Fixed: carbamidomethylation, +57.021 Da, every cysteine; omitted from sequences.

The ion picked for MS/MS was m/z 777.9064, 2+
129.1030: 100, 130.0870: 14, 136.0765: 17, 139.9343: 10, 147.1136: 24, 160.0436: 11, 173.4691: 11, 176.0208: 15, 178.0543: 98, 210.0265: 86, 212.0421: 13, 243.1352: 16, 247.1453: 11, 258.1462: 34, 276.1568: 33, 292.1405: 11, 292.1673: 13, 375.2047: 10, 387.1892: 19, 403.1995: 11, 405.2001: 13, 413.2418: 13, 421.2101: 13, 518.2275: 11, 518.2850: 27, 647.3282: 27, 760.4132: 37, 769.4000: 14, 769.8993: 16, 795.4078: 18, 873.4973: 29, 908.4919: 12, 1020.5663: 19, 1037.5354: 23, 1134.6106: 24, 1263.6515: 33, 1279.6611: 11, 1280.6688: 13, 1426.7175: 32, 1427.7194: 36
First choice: KYENFIIELEEK
How sure: high, 99%
Other candidates: none found
Molecular formula: C72H111N15O23
Monoisotopic mass: 1553.7977 Da
Matched intensity: 71%
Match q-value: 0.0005
Protein's organism: Kuenenia stuttgartiensis
Interpreted peaks:
| m/z | ion |
|---|---|
| 129.10 | y1-18 |
| 130.09 | y1-17 |
| 136.08 | immonium Y |
| 147.11 | y1 |
| 243.14 | IE internal |
| 258.15 | y2-18 |
| 276.16 | y2 |
| 292.17 | b2 |
| 375.20 | NFI internal |
| 387.19 | y3-18 |
| 403.20 | b3-18 |
| 405.20 | y3 |
| 421.21 | b3 |
| 518.23 | b4-17 |
| 518.29 | y4 |
| 647.33 | y5 |
| 760.41 | y6 |
| 769.40 | prec-17^2+ |
| 769.90 | prec-17^2+ isotope |
| 795.41 | b6 |
| 873.50 | y7 |
| 908.49 | b7 |
| 1020.57 | y8 |
| 1037.54 | b8 |
| 1134.61 | y9 |
| 1263.65 | y10 |
| 1279.66 | b10 |
| 1280.67 | b10 isotope |
| 1426.72 | y11 |
| 1427.72 | y11 isotope |

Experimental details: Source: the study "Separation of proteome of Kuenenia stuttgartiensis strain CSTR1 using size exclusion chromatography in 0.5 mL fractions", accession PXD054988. The sample was sourced from Candidatus Kuenenia stuttgartensis. Sample details: run type: fraction series; strain: CSTR1; material: cell extract; extract: size exclusion fraction F17 (0.5 mL); fraction: F17. Cleavage enzyme: trypsin. Fragmentation: HCD; instrument: Orbitrap Fusion.